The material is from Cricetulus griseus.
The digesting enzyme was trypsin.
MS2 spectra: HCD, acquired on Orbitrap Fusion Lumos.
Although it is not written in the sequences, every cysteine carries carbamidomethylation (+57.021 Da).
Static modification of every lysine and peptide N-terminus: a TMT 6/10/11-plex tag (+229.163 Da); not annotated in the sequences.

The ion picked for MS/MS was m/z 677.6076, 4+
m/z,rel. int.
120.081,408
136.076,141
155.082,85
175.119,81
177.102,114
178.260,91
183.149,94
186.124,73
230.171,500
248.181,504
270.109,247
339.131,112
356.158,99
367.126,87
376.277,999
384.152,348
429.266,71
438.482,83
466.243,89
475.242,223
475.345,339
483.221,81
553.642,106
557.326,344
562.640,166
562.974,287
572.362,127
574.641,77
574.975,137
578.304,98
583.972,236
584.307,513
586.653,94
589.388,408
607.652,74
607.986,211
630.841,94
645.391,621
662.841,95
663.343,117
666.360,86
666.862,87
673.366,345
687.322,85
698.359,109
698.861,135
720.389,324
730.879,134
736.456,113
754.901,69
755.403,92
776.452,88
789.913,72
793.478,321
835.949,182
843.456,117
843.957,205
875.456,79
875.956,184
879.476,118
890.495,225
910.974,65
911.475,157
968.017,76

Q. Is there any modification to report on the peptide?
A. Yes, it bears oxidation on M7.

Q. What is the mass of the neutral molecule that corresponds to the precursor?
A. 2706.401 Da; that is (m/z − 1.00728) times 4.

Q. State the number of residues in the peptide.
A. 19 amino acid residues.

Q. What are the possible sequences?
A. QAQYLGM[Oxidation]PIDGPFKPDHYR
ID confidence: 0.99

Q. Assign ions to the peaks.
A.
- immonium F, 120.08
- immonium Y, 136.08
- y1, 175.12
- whole tag, 230.17
- int. DGP, 270.11
- b2, 429.27
- y3, 475.24
- b3, 557.33
- y15^3+, 663.34
- y9^2+, 673.37
- y5, 687.32
- b4, 720.39
- y10^2+, 730.88
- y12^2+, 835.95
- b6, 890.50

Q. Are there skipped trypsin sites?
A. Missed sites: 0.

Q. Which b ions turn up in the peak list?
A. b2, b3, b4 and b6.

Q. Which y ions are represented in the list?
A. y1, y3, y5, y9, y10, y12 and y15.

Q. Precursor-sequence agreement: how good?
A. Expected m/z 677.6071; deviation +0.7 ppm.